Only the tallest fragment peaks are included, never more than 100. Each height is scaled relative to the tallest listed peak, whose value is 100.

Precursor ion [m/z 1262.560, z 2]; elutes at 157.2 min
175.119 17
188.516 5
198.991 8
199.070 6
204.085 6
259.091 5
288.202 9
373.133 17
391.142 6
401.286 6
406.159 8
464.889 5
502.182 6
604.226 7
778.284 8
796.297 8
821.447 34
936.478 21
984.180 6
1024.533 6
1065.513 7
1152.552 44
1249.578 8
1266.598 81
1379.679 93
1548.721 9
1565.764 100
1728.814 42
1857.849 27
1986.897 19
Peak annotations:
y12+ 1565.764
y11+ 1379.679
y10+ 1266.598
y9+ 1152.552
y13+ 1728.814
y6+ 821.447
y14+ 1857.849
y7+ 936.478
y15+ 1986.897
y1+ 175.119
b4-H2O+ 373.133
y2+ 288.202
y12-NH3+ 1548.721
b7-H2O+ 778.284
y10-NH3+ 1249.578
b7+ 796.297
internal EFE 406.159
y8+ 1065.513
y3+ 401.286
b4+ 391.142
internal EE 259.091
Call: SSSEFEEYWLNSEDYQELLR [secure]
PTMs: none; Elemental formula: C112H158N26O41; Intensity explained: 91%; Stretches of unproven order: S1-E4, Y15-E17

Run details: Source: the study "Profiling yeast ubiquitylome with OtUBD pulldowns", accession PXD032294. Organism(s): Saccharomyces cerevisiae. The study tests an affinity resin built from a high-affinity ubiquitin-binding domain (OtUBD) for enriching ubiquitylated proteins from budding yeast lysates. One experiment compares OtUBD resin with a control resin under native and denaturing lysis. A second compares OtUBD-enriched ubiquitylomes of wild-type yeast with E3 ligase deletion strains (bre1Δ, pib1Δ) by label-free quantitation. The sample: material: whole cell lysate, affinity pulldown eluate; medium: YPD; time: mid-exponential phase. The protease used was trypsin. Source instrument: Q Exactive.